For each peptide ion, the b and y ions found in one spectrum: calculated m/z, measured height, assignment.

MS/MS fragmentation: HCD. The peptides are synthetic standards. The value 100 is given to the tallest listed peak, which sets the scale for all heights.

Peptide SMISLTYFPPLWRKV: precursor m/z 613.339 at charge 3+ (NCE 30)
118.086	3	y1
219.080	42	b2
332.164	6	b3
399.753	6	y6 2+
448.279	56	y7 2+
521.813	10	y8 2+
588.362	5	y4
603.345	6	y9 2+
653.869	20	y10 2+
710.411	9	y11 2+
753.927	33	y12 2+
798.498	30	y6
810.469	31	y13 2+
895.551	100	y7
1042.620	21	y8
1205.683	10	y9

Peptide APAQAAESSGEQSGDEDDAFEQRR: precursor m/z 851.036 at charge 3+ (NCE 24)
169.097	28	b2
175.119	4	y1
230.143	9	y3 2+
240.134	22	b3
294.664	1	y4 2+
368.193	54	b4
368.198	54	y5 2+
403.717	28	y6 2+
439.230	38	b5
459.279	3	y3
461.230	15	y7 2+
510.267	18	b6
518.744	4	y8 2+
583.265	19	y9 2+
639.310	17	b7
669.289	4	y11 2+
712.805	5	y12 2+
726.342	5	b8
776.835	10	y13 2+
806.427	8	y6
813.374	3	b9
841.356	5	y14 2+
869.867	26	y15 2+
913.383	30	y16 2+
921.454	5	y7
956.899	65	y17 2+
999.438	3	b11
1021.420	57	y18 2+
1036.481	1	y8
1056.939	94	y19 2+
1092.457	100	y20 2+
1127.496	2	b12
1156.487	29	y21 2+
1165.523	2	y9
1192.005	51	y22 2+
1240.531	3	y23 2+
1386.577	3	b15
1630.646	2	b17
1745.673	3	b18

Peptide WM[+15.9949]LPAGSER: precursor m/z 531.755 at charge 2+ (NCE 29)
175.119	6	y1
308.656	8	y6 2+
334.122	45	b2
365.198	3	y7 2+
447.206	12	b3
448.215	6	y4
519.252	5	y5
616.305	100	y6
729.389	63	y7
876.424	14	y8

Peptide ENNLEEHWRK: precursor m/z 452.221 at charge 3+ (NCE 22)
147.113	9	y1
244.093	8	b2
313.680	11	y4 2+
378.201	16	y5 2+
442.722	100	y6 2+
489.293	3	y3
499.264	50	y7 2+
556.286	78	y8 2+
613.307	22	y9 2+
626.352	3	y4
755.395	3	y5
884.437	3	y6

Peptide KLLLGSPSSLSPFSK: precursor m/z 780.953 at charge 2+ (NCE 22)
147.113	12	y1
234.145	25	y2
242.186	26	b2
355.270	39	b3
468.354	70	b4
478.266	60	y4
525.376	31	b5
565.298	31	y5
603.822	8	y12 2+
612.408	63	b6
660.364	20	y13 2+
664.385	5	b13 2+
678.382	7	y6
707.901	12	b14 2+
716.906	40	y14 2+
949.499	77	y9
996.609	20	b10
1036.531	30	y10
1083.641	49	b11
1093.552	100	y11
1206.636	56	y12
1319.721	34	y13
1327.762	14	b13
1414.794	7	b14
1432.805	21	y14